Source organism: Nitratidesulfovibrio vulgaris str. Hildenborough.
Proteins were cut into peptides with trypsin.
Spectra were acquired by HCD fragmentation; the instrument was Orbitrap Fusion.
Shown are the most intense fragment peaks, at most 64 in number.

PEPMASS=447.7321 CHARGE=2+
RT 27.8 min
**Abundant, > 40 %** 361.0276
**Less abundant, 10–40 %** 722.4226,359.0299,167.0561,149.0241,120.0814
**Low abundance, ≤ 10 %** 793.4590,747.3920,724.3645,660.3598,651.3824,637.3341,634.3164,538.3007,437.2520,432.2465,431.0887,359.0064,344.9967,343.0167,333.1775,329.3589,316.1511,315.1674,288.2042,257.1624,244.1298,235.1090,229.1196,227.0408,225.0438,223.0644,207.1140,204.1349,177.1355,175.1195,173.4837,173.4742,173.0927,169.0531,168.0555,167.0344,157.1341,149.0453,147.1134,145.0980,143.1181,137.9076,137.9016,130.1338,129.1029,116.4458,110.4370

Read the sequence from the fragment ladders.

The precursor has m/z 447.7321 and charge 2+, which gives a neutral mass of 893.450 Da.

We read the y series from the C-terminus, starting from water plus a proton (19.018):
y1 147.1134: +128.0956 = K
y2 204.1349: +57.0215 = G
y3 333.1775: +129.0426 = E
y4 432.2465: +99.0690 = V
y6 660.3598: +228.1133 = a gap that could be D + L/I, or E + V
y7 747.3920: +87.0322 = S
Last y -> MH+ (whole peptide): 147.06 = F

Together the steps give FS<228.1133>VEGK, with each open stretch written as its mass.

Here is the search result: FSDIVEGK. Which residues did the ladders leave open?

228.1133 = DI (calculated 228.111)
Its calculated mass is 893.449 Da, and the precursor gives 893.450.

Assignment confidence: high
Annotation:
imm(F)	120.0814
y1-H2O	129.1029
y1	147.1134
y2	204.1349
a2	207.1140
b2	235.1090
y3-H2O	315.1674
y3-NH3	316.1511
y3	333.1775
y4	432.2465
y6	660.3598
y7	747.3920